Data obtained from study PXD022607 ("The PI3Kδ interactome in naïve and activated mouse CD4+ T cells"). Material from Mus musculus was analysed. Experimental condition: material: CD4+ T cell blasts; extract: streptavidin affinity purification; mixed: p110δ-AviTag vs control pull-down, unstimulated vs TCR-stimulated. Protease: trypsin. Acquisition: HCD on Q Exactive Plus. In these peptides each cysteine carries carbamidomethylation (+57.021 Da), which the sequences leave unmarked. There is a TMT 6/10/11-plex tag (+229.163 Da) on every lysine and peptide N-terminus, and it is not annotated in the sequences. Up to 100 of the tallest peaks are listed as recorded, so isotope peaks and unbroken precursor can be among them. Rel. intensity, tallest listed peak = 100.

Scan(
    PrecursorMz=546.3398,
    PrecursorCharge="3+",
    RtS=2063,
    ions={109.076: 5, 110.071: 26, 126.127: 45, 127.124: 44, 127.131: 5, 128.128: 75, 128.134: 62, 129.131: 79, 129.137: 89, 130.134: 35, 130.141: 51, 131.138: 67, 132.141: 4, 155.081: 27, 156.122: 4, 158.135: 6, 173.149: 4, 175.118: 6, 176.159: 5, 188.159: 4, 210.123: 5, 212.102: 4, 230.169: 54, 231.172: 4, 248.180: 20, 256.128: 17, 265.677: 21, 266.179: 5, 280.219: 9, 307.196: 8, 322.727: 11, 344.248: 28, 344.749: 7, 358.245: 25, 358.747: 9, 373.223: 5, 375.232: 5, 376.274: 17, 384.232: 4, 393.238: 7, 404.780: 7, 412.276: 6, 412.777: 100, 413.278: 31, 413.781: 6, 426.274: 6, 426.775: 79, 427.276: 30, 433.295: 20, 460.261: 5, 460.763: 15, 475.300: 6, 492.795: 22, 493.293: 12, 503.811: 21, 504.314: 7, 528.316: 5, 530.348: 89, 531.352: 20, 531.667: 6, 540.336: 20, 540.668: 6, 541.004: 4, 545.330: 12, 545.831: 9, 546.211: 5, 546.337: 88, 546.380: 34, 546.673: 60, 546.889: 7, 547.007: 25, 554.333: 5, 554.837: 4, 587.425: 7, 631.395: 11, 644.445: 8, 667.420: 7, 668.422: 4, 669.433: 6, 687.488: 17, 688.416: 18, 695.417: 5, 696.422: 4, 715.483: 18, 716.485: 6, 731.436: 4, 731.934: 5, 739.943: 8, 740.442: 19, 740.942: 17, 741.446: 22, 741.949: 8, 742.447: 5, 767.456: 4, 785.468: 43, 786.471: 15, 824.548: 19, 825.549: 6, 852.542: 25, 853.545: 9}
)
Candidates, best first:
1. KGAHPGTPGK 99%
Monoisotopic mass: 1636.0029 Da; Precursor mass error: -3.3 ppm; Source protein: Treacle protein (Tcof1, O08784); Protein's organism: Mus musculus; Precursor neutral mass: 1635.998 Da; Order not fixed by the main ion series: none
Fragment ions:
ion	m/z
y1+	376.274
y2+	433.295
y3+	530.348
y3++	265.677
y4+	631.395
y5+	688.416
y6+	785.468
y6++	393.238
b1+	587.425
b2+	644.445
b2++	322.727
b3+	715.483
b3++	358.245
b4+	852.542
b4++	426.775
b5++	475.300
b6++	503.811
b7++	554.333
y4-H2O++	307.196
y6-H2O+	767.456
y6-H2O++	384.232
a3+	687.488
a4+	824.548
parent-H2O+++	540.336
parent+++	546.337
internal PG	155.081
internal PGT	256.128
imm. H	110.071
cleaved tag	230.169
reporter ion	126.127
reporter ion	127.124
reporter ion	127.131
reporter ion	128.128
reporter ion	128.134
reporter ion	129.131
reporter ion	129.137
reporter ion	130.134
reporter ion	130.141
reporter ion	131.138
reporter ion isotope	132.141
cleaved tag isotope	231.172
y3++ isotope	266.179
b3++ isotope	358.747
b4++ isotope	427.276
b6++ isotope	504.314
y3+ isotope	531.352
parent-H2O+++ isotope	540.668
parent-H2O+++ 2nd isotope	541.004
parent+++ isotope	546.673
parent+++ 2nd isotope	547.007
b7++ isotope	554.837
b3+ isotope	716.485
y6+ isotope	786.471
a4+ isotope	825.549
b4+ isotope	853.545